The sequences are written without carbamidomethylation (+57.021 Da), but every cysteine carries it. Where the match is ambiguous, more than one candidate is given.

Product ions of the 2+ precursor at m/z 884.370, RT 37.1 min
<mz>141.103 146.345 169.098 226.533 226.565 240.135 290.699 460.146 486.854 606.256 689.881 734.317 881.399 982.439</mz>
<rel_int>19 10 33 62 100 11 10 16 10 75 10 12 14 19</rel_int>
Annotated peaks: 606.26 [y5] | 734.32 [y6] | 881.40 [y7] | 982.44 [y8] | 169.10 [b2] | 240.14 [b3] | 141.10 [a2]
First choice: PAAGCDDVTFQPCSDK - highly likely
Modifications: only the fixed ones | Explained intensity: 45% | Bond coverage: 6 of 15 | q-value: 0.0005 | Precursor neutral mass: 1766.725 Da | Peptide ends: one end was not made by the enzyme

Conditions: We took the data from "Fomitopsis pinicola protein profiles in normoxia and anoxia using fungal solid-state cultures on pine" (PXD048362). Origin (species): Fomitopsis pinicola. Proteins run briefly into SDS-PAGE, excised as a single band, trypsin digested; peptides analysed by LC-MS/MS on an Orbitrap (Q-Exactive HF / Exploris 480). Proteins were subjected to digestion with trypsin. Instrument | Orbitrap Exploris 480.